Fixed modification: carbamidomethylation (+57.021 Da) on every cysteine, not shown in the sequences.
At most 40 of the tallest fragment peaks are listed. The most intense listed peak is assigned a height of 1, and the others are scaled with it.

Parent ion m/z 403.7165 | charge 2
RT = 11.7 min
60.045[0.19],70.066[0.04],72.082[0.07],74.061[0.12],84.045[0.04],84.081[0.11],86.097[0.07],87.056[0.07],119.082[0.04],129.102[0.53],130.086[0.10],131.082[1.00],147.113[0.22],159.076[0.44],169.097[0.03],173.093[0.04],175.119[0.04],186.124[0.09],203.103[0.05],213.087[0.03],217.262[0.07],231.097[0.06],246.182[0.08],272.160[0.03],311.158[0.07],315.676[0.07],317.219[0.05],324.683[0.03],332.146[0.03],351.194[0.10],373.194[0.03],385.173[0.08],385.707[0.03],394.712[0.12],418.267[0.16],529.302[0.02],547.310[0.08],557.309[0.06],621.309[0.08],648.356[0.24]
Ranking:
  SATETAVK	almost certain, 99%
Modified residues: none | Elemental formula: C33H59N9O14 | Mass error: +0.4 ppm | Bonds covered: 6 of 7 | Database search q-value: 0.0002 | From protein: Beta-giardin (QR46_3382, A0A132NR71) | Protein's organism: Giardia duodenalis
Peak identities: y1 147.113, y2 246.182, y3 317.219, y4 418.267, y5 547.310, y6 648.356, y6^2+ 324.683, b2 159.076, y1-H2O 129.102, y1-NH3 130.086, y5-H2O 529.302, y6-H2O^2+ 315.676, y7-H2O^2+ 351.194, a1 60.045, a2 131.082, precursor-H2O^2+ 394.712, int(AT) 173.093, int(TE-CO) 203.103, int(TE-H2O) 213.087, int(TE) 231.097, int(TAV) 272.160, int(TET) 332.146, immonium V 72.082, immonium T 74.061, immonium E-H2O 84.045, immonium K-NH3 84.081

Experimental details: The sample material stems from Giardia duodenalis assemblage B. The sample: strain: WBC6; material: trophozoites; genotype: wild type (untransfected); medium: modified TYI-S-33. Proteolysis: trypsin. For these measurements the instrument was Q Exactive HF and fragmentation was done by HCD.